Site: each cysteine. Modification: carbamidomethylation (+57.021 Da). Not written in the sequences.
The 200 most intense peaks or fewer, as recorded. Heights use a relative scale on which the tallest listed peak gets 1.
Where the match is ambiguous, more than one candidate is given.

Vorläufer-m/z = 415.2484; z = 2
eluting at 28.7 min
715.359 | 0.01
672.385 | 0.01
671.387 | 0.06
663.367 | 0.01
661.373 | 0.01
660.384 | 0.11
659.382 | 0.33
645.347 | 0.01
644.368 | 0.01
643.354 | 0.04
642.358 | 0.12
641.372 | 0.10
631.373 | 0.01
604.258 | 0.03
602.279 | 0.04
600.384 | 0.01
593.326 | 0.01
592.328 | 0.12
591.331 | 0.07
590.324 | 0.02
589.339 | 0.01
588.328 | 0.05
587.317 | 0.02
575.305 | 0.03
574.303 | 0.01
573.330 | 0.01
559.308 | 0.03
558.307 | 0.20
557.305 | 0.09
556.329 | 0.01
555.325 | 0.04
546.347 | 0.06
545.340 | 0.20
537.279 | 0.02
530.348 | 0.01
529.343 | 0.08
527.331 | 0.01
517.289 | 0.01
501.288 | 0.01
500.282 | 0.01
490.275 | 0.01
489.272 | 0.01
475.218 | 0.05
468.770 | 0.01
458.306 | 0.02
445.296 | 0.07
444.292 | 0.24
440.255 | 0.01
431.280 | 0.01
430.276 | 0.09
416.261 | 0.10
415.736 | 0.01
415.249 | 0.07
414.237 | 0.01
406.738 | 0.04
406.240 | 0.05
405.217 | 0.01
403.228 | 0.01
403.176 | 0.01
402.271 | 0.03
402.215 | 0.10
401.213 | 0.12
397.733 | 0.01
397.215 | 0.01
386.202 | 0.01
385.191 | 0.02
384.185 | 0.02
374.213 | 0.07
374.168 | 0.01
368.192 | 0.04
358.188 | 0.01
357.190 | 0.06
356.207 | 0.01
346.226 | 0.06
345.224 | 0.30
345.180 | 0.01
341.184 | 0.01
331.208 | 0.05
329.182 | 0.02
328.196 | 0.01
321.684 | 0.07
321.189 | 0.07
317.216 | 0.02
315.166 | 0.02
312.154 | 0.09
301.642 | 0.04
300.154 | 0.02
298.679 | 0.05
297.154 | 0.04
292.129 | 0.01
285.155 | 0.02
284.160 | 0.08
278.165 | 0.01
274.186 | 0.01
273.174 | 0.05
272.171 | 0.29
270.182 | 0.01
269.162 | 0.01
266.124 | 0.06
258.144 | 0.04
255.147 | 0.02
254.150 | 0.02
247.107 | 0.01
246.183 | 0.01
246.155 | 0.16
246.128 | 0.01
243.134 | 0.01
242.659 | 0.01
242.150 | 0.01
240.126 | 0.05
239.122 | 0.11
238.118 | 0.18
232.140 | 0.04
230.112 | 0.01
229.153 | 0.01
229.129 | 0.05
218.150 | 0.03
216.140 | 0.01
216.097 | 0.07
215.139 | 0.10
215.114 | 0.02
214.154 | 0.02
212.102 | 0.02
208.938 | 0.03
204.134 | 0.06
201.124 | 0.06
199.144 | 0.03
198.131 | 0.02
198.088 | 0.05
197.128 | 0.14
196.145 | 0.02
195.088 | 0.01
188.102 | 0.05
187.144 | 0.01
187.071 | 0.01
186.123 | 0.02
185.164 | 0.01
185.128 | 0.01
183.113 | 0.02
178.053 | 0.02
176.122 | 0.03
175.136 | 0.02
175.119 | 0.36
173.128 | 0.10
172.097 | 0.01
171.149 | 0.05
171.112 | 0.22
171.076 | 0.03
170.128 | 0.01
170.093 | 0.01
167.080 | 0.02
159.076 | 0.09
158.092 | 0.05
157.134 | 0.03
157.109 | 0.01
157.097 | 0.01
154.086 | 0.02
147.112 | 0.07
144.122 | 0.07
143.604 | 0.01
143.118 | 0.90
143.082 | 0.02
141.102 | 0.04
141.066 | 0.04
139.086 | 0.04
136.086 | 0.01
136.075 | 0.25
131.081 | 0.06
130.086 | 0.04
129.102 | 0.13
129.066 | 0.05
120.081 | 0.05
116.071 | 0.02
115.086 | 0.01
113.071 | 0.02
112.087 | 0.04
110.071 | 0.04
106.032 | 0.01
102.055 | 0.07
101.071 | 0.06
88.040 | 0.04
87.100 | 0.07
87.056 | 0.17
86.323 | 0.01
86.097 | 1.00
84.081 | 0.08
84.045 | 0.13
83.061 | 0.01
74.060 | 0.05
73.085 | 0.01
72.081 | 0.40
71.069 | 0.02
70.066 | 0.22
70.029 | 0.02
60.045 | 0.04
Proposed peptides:
- GLNTVVAR | 99%
Modified residues: none; Formula: C35H64N12O11; Calculated monoisotopic mass: 828.4818 Da; Explained intensity: 51%; Bond coverage: 6 of 7; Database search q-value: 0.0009; From protein: Condensation domain-containing protein involved in non-ribosomal peptide synthesis (RAM_31960, A0A9R0UBM4); Position in protein: 57-64; Observed mass: 828.482 Da; Order not fixed by the main ion series: G1-L2
Matched peaks:
  86.097 Imm-L/I
  143.118 a2
  72.081 Imm-V
  175.119 y1
  659.382 y6
  345.224 y3
  444.292 y4
  171.112 b2
  545.340 y5
  87.056 Imm-N
  246.155 y2
  642.358 y6-17
  660.384 y6 13C
  173.128 int(TV-28)
  641.372 y6-18
  216.097 int(NT)
  445.296 y4 13C
  87.100 Imm-L/I 13C
  415.249 precursor(2+)
  321.684 y6-17(2+)
  144.122 a2 13C
  321.189 y6-18(2+)
  201.124 int(TV)
  546.347 y5 13C
  346.226 y3 13C
  188.102 int(NT-28)
  406.240 precursor-18(2+)
  158.092 y1-17
  171.149 int(VV-28)
  198.088 int(NT-18)
  229.129 y2-17
  74.060 Imm-T
  297.154 int(NTV-18)
  368.192 b4-18
  112.087 Imm-R-17
  176.122 y1 13C
  199.144 int(VV)
  285.155 b3
  183.113 int(TV-18)
  315.166 int(NTV)
  386.202 b4
  328.196 y3-17
  73.085 Imm-V 13C
  414.237 int(NTVV)
  527.331 y5-18
  270.182 int(VVA)
  157.109 y1-18
Probably mixed in: ASLGVPER, 2+, precursor 414.73. Ions: b2 159.076, b4 329.182, y3 401.213, y4 500.282, y5 557.305

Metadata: Derived from Amycolatopsis mediterranei S699. The digestion used trypsin. Mass spectrometer used: Q Exactive.